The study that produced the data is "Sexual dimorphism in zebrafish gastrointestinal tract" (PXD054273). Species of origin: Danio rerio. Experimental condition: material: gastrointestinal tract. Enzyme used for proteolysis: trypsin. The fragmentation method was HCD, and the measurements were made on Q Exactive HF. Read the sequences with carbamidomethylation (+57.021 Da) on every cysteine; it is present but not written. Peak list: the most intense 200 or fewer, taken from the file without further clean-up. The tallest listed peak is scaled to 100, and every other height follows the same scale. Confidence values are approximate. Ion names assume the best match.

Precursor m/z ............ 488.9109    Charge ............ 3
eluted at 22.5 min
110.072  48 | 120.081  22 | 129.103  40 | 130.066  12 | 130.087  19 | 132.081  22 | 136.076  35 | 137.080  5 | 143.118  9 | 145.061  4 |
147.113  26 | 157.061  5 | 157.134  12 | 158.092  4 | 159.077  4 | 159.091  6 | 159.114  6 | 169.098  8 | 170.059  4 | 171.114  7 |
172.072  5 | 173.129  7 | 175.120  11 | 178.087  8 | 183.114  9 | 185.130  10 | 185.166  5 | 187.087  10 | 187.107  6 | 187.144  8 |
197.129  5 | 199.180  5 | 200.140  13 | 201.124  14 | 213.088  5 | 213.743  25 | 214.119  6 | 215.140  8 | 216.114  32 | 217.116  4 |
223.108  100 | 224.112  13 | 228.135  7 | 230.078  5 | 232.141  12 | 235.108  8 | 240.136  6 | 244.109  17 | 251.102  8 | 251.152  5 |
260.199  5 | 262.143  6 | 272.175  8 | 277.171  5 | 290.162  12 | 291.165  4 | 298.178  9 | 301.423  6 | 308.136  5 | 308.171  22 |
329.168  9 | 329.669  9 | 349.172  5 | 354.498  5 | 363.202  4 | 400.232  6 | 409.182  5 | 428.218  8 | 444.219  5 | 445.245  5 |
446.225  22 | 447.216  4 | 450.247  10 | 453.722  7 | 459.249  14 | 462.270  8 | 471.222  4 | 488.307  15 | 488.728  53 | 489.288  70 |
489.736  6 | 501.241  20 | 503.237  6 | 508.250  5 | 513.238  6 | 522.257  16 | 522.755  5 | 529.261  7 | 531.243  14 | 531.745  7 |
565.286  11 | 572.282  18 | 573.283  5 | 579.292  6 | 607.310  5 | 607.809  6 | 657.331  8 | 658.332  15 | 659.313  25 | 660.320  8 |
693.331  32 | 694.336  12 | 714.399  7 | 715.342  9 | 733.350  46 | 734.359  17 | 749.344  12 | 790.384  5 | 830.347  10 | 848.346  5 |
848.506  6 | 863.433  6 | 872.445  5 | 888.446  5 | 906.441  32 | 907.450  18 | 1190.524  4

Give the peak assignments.
110.072 immonium H, 158.092 y1-NH3, 175.120 y1, 232.141 y2, 409.182 b4, 444.219 y4, 501.241 y5, 572.282 y6, 573.283 y6 13C, 579.292 b6, 659.313 y7, 660.320 y7 13C, 693.331 b7, 694.336 b7 13C

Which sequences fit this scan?
HVGDLGNISAGPDGR (confidence 0.99)